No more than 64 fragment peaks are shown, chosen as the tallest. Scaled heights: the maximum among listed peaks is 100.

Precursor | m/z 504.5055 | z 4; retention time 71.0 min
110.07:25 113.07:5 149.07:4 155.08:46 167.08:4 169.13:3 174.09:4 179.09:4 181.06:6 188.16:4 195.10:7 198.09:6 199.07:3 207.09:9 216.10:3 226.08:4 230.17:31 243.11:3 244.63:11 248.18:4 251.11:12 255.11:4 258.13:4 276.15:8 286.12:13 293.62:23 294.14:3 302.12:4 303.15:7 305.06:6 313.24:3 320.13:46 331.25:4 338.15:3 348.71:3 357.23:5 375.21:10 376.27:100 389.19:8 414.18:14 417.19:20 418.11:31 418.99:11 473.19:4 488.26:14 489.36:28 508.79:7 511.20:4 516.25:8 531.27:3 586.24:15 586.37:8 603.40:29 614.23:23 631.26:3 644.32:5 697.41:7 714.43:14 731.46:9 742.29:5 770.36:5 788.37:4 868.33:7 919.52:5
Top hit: (+42.01)-AHS(+79.97)PVQSGLPGMQNLK(+229.16) (prob. 0.99)
Modified residues: acetylation on the N-terminus, phosphorylation on S3 and a TMT 6/10/11-plex tag on K16; Elemental formula: C81[13C]4H141N23[15N]O28PS; Calculated mass: 2013.9910 Da; Bond coverage: 10 of 15; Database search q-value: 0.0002; Protein match: Isoform A of Serine/threonine-protein kinase 24 (STK24, Q9Y6E0-2); Organism: Homo sapiens
Peak assignments: y1 376.27 | y2 489.36 | y3 603.40 | y4 731.46 | y6 919.52 | y7^2+ 508.79 | b2 251.11 | b3 418.11 | b5 614.23 | b6 742.29 | y3-NH3 586.37 | y4-NH3 714.43 | b3-H3PO4 320.13 | b4-H3PO4 417.19 | b5-H3PO4 516.25 | b6-H3PO4 644.32 | b8-H3PO4 788.37 | b8-H2O 868.33 | a5 586.24 | int PG 155.08 | int QS-H2O 198.09 | int QS 216.10 | int QN 243.11 | int PGM 286.12 | int HS(+79.97) 305.06 | int PGMQ 414.18 | imm H 110.07 | intact tag 230.17

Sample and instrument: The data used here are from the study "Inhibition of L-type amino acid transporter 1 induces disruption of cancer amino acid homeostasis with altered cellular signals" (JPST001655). The sample originates from Homo sapiens. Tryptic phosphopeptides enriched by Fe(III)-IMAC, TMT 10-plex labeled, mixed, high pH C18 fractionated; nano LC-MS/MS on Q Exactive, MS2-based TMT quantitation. Experimental condition: material: biliary tract cancer cells; strain: KKU-100; time: 30 min; extract: Fe(III)-IMAC phosphopeptide enrichment. Proteins were cut into peptides with trypsin. The experiment used Q Exactive as its mass spectrometer.